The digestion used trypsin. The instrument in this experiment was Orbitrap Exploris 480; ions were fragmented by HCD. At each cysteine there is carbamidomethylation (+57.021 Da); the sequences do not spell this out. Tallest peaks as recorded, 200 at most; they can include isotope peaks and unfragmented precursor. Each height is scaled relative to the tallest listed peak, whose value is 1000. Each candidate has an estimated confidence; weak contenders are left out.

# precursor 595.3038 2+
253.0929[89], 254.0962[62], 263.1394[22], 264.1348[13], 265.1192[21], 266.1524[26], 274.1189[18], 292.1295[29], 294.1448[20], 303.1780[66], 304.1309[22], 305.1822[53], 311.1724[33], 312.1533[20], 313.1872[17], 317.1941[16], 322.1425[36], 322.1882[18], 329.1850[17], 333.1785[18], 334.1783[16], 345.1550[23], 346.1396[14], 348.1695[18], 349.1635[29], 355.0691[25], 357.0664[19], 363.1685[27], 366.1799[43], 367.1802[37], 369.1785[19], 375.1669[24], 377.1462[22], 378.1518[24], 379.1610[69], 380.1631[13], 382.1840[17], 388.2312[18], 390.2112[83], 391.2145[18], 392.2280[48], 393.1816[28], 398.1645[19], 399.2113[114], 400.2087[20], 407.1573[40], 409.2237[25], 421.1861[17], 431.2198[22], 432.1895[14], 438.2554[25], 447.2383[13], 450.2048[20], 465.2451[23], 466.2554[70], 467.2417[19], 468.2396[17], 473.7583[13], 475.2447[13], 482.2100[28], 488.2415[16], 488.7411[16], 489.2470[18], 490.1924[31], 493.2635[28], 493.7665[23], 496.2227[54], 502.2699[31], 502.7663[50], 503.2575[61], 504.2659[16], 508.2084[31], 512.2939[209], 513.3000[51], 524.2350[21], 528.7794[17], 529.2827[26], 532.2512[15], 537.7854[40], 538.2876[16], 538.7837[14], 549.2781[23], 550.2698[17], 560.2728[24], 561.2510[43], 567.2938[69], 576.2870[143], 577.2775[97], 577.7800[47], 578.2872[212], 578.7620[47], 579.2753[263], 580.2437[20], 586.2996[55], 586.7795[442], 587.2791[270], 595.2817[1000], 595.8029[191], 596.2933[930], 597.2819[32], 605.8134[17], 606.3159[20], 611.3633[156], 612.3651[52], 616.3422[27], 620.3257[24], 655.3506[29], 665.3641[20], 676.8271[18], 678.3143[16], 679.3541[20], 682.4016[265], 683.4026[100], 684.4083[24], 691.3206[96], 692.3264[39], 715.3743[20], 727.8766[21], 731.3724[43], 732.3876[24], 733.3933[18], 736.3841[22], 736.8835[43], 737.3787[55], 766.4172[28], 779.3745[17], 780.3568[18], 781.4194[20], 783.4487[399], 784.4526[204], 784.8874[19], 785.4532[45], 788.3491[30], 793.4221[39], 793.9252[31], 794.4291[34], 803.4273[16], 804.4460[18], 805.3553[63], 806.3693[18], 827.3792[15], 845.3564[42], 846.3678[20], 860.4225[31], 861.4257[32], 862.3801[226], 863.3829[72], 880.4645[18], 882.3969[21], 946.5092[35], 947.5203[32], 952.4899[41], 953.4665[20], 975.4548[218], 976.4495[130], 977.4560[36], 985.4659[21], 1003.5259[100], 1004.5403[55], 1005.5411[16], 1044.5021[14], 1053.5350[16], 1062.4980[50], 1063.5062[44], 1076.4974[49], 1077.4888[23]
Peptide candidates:
* DAGYTAVISHR (confidence 0.99)
Molecular formula: C51H80N16O17
Backbone bonds with an ion: 8 of 10
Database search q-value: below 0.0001
Order not fixed by the main ion series: S9-R11
Peak labels:
783.4487  y7
682.4016  y6
512.2939  y4
784.4526  y7 isotope
611.3633  y5
399.2113  y3
683.4026  y6 isotope
1003.5259  y9
379.1610  a4
586.2996  precursor-H2O++
612.3651  y5 isotope
513.3000  y4 isotope
392.2280  y7++
785.4532  y7 2nd isotope
537.7854  y10++
407.1573  b4
322.1425  internal-GYT
946.5092  y8
861.4257  b9-H2O isotope
947.5203  y8 isotope
490.1924  b5-H2O
860.4225  b9-H2O
508.2084  b5
502.2699  y9++
292.1295  internal-AGY
766.4172  y7-NH3
493.2635  y9-H2O++
684.4083  y6 2nd isotope
493.7665  y9-H2O++ isotope
465.2451  y8-NH3++
304.1309  internal-GYT-H2O
528.7794  y10-H2O++
382.1840  y3-NH3
678.3143  b7
538.2876  y10++ isotope
473.7583  y8++
380.1631  a4 isotope